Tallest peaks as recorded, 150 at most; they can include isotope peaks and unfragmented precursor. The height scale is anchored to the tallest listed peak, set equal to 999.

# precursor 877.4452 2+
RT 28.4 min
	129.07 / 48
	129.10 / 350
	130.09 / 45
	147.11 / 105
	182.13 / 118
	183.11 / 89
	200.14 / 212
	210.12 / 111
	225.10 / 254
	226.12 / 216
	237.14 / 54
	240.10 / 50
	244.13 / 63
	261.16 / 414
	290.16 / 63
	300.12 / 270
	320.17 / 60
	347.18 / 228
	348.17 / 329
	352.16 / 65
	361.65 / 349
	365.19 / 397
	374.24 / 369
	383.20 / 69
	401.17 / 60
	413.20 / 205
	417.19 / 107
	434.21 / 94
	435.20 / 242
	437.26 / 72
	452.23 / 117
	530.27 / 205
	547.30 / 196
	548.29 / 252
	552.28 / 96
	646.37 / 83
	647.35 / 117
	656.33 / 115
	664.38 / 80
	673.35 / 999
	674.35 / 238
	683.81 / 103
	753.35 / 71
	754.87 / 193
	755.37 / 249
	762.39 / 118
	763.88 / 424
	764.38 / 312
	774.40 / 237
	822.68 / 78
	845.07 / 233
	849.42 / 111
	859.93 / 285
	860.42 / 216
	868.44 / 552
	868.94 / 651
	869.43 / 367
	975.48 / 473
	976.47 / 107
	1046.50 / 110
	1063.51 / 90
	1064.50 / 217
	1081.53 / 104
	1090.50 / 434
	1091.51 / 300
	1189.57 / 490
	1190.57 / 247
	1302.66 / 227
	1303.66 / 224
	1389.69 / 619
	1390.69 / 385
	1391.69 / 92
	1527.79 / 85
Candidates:
- QVHSLVDSNTPSDLNK (confidence 99%)
Elemental formula: C73H120N22O28; Theoretical neutral mass: 1752.8642 Da; Error: +6.6 ppm; Bond coverage: 11 of 15; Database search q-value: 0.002; From protein: PH domain-containing protein DDB_G0275795 (DDB_G0275795, Q1ZXL0); Protein positions: 17-32; Measured neutral mass: 1752.876 Da; Specificity: one end was not made by the enzyme; Stretches of unproven order: Q1-V2, S8-N9, P11-D13
Fragment ions: y1-H2O = 129.10, y1-NH3 = 130.09, y1 = 147.11, a2 = 200.14, b2-H2O = 210.12, internal HS = 225.10, internal VH = 237.14, y2-NH3 = 244.13, y2 = 261.16, internal PSD = 300.12, b3-H2O = 347.18, b3-NH3 = 348.17, b3 = 365.19, y3 = 374.24, internal TPSD = 401.17, internal PSDL = 413.20, b4-H2O = 434.21, b4-NH3 = 435.20, internal VHSL = 437.26, b4 = 452.23, b5-H2O = 547.30, b5-NH3 = 548.29, b6-H2O = 646.37, b6-NH3 = 647.35, y6-NH3 = 656.33, b6 = 664.38, y6 = 673.35, y6 iso1 = 674.35, y14-H2O++ = 754.87, y14-H2O++ iso1 = 755.37, b7-NH3 = 762.39, y14++ = 763.88, y14++ iso1 = 764.38, y7 = 774.40, precursor-H2O++ = 868.44, precursor-H2O++ iso1 = 868.94, precursor-H2O++ iso2 = 869.43, y9 = 975.48, y9 iso1 = 976.47, b10-H2O = 1063.51, b10-NH3 = 1064.50, b10 = 1081.53, y10 = 1090.50, y10 iso1 = 1091.51, y11 = 1189.57, y11 iso1 = 1190.57, y12 = 1302.66, y12 iso1 = 1303.66, y13 = 1389.69, y13 iso1 = 1390.69, y13 iso2 = 1391.69

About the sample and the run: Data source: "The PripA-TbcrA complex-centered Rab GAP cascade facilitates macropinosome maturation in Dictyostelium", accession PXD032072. This sample is of Dictyostelium discoideum origin. The study identifies the PripA-TbcrA complex acting as a Rab GAP cascade during macropinosome maturation in Dictyostelium. Proteins bound to PripA-GFP were pulled down with anti-GFP beads, separated by SDS-PAGE, and each lane was cut into three slices for LC-MS/MS. Protein cleavage by trypsin. Mass spectrometer Q Exactive, fragmentation HCD.